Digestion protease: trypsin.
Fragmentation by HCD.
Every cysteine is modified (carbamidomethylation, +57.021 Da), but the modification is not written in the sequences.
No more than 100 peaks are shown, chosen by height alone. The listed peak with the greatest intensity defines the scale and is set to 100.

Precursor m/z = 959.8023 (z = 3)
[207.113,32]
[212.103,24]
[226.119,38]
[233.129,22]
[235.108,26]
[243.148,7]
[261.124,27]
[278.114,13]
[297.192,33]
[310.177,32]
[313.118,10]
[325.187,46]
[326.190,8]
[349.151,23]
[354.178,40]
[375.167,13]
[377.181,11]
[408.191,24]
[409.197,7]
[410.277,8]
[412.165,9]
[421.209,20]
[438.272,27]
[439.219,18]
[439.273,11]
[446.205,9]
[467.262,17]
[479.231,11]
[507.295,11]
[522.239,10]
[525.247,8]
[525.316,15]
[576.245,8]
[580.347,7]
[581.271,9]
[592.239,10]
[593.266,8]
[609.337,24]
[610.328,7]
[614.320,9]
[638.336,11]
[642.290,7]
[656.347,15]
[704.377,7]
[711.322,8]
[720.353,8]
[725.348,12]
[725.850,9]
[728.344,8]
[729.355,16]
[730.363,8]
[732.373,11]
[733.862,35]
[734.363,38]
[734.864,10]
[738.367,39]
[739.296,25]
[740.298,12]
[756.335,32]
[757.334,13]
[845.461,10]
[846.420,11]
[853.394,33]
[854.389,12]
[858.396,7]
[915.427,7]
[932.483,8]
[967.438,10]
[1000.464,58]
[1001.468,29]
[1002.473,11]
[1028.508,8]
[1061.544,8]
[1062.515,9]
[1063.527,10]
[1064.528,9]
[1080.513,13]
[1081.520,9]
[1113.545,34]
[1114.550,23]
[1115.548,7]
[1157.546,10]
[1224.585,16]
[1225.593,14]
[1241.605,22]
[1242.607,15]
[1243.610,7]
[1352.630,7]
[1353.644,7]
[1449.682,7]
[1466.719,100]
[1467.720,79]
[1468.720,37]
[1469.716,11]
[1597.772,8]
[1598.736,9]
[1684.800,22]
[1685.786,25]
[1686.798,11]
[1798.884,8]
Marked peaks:
mz,ion
310.177,y2+ +YK
439.219,y3+ +E
738.367,y6+ +EGI
1000.464,y8+ +FD
1113.545,y9+ +L
1241.605,y10+ +Q
1466.719,y12+ +PQ
733.862,y12++
1597.772,y13+ +M
1684.800,y14+ +S
235.108,b2+ +AY
349.151,b3+ +N
446.205,b4+ +P
756.335,b6+ +YF
853.394,b7+ +P
967.438,b9+ +GG
1080.513,b10+ +I
421.209,y3-H2O+
720.353,y6-H2O+
1224.585,y10-NH3+
1352.630,y11-NH3+
1449.682,y12-NH3+
725.348,y12-NH3++
592.239,b5-NH3+
1062.515,b10-H2O+
207.113,a2+
728.344,a6+
212.103,internal NP
226.119,internal PQ
233.129,internal PY-CO
261.124,internal PY
278.114,internal YN
325.187,internal PGGI
354.178,internal PQQ
375.167,internal YNP
408.191,internal PYF
438.272,internal PGGII
467.262,internal PQQL
522.239,internal NPYF
729.355,internal PQQLFD
326.190,internal PGGI 13C
409.197,internal PYF 13C
439.273,internal PGGII 13C
725.850,y12-NH3++ 13C
730.363,internal PQQLFD 13C
734.363,y12++ 13C
734.864,y12++ 13C2
757.334,b6+ 13C
854.389,b7+ 13C
1001.468,y8+ 13C
1002.473,y8+ 13C2
1063.527,b10-H2O+ 13C
1064.528,b10-H2O+ 13C2
1081.520,b10+ 13C
1114.550,y9+ 13C
1115.548,y9+ 13C2
1225.593,y10-NH3+ 13C
1242.607,y10+ 13C
1243.610,y10+ 13C2
1353.644,y11-NH3+ 13C
1467.720,y12+ 13C
1468.720,y12+ 13C2
1469.716,y12+ 13C3
Top candidate: AYNPYFPGGIISMPQQLFDEGIEYK
Estimated confidence: 99%
Monoisotopic mass: 2876.3731 Da
Precursor mass error: +4.2 ppm
Share of listed intensity explained: 77%
Bond coverage: 16 of 24
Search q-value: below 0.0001
Neutral mass: 2876.385 Da
Order taken from the database: A1-Y2, Y5-F6, P14-Q15, F18-D19, E20-I22, Y24-K25